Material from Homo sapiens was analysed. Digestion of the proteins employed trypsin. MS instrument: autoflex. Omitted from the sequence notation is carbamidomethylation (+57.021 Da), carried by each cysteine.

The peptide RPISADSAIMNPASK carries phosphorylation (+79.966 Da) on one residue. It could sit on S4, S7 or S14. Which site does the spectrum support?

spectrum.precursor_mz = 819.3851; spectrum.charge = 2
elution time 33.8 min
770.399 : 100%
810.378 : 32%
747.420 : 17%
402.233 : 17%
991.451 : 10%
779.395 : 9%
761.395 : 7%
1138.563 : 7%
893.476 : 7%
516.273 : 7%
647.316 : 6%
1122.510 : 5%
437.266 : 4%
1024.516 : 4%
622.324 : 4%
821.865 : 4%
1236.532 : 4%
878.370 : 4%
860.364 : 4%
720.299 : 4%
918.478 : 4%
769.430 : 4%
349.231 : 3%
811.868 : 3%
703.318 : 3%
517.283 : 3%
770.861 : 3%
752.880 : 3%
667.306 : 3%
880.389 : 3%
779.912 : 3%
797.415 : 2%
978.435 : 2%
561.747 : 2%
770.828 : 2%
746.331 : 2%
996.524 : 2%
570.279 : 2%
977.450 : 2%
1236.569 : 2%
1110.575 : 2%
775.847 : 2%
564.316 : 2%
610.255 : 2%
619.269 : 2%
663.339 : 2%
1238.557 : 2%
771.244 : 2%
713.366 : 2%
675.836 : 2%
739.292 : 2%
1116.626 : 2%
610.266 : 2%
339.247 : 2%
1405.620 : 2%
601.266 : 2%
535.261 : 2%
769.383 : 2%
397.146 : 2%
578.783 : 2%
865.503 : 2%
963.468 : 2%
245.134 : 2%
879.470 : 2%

The modification must be on S4, not on S7, to fit b6 at 720.299 and y9 at 918.478. Placement on S4 fits y4 at 402.233, y5 at 516.273 and b9 at 991.451; placement on S14 does not. The residue carrying it is S4: RPIS[+79.9663]ADSAIMNPASK.

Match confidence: 0.99
What each peak is: 402.233 y4 | 516.273 y5 | 647.316 y6 | 918.478 y9 | 720.299 b6 | 878.370 b8 | 991.451 b9 | 1122.510 b10 | 561.747 b10^2 | 1236.532 b11 | 667.306 b12^2 | 746.331 b14^2 | 349.231 b3-H2O | 622.324 b6-H3PO4 | 860.364 b8-H2O | 893.476 b9-H3PO4 | 1024.516 b10-H3PO4 | 1138.563 b11-H3PO4 | 610.266 b11-NH3^2 | 339.247 a3 | 770.399 precursor-H3PO4^2 | 810.378 precursor-H2O^2